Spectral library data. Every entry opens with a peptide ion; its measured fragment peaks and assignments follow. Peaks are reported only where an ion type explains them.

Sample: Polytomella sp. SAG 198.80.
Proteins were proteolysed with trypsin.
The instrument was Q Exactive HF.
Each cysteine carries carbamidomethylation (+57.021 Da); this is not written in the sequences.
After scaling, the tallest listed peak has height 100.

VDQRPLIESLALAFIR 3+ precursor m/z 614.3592
120.081: 6 imm F
173.128: 5 int SL-CO
175.119: 9 y_1
183.150: 5 int PL-CO
185.130: 2 int LA
201.124: 4 int SL
211.144: 5 int PL
288.203: 5 y_2
332.197: 8 int LAF
435.270: 11 y_3
506.308: 66 y_4
619.388: 54 y_5
690.432: 100 y_6
709.408: 35 b_6
822.481: 30 b_7
890.535: 48 y_8
951.511: 41 b_8
1020.552: 73 b_9-H2O
1038.559: 47 b_9
How sure: 0.99